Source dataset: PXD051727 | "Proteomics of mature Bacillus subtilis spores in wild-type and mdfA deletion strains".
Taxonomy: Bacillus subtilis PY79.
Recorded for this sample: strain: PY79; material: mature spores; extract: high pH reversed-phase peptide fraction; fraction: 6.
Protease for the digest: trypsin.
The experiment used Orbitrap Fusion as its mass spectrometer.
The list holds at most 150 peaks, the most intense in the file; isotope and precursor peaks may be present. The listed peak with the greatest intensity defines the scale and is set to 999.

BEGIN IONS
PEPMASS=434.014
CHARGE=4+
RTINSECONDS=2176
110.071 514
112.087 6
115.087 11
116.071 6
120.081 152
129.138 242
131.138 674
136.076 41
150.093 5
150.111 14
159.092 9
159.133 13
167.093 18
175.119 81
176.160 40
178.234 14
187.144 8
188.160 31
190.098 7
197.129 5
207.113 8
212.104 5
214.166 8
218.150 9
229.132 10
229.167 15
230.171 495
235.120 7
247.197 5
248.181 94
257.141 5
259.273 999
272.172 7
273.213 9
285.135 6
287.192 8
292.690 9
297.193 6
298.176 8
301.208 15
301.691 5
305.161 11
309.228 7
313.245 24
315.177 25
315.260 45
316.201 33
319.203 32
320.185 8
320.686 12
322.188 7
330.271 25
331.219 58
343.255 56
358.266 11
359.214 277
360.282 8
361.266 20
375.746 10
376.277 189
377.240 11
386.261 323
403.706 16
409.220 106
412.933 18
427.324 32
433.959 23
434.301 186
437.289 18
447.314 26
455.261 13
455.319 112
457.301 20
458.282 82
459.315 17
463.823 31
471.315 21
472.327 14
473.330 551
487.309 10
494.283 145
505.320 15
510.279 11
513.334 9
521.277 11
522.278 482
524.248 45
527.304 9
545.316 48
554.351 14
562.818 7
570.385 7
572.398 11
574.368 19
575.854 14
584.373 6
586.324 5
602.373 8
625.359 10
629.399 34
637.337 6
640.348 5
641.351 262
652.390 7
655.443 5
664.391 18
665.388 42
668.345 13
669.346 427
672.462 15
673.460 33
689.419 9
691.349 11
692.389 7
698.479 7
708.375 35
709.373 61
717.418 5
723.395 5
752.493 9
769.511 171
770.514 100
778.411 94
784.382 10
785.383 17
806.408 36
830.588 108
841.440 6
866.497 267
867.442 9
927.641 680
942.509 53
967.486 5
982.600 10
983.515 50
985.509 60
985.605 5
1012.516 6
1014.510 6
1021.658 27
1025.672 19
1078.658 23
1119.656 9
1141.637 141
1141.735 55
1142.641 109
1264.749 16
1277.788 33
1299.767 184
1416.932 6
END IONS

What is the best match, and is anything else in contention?
(+229.16)-EYFHPK(+229.16)PK(+229.16)
Certainty: very high

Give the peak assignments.
imm H 110.07, imm F 120.08, reporter 129.14, reporter 131.14, imm Y 136.08, whole tag 230.17, int. HP 235.12, int. FH-CO 257.14, int. FH 285.14, a1 331.22, y1-H2O 358.27, b1 359.21, y1 376.28, b4²⁺ 403.71, y2-H2O 455.32, y2 473.33, a2 494.28, b2 522.28, a3 641.35, b3 669.35, a4 778.41, b4 806.41, y3 830.59, y4 927.64

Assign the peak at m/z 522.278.
The peak at m/z 522.278 comes from b2, that is, the first 2 residues (EY), charge 1+.

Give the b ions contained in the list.
b1, b2, b3 and b4.

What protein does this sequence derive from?
rRNA adenine N-6-methyltransferase (ermC', P13956), residues 161 to 168.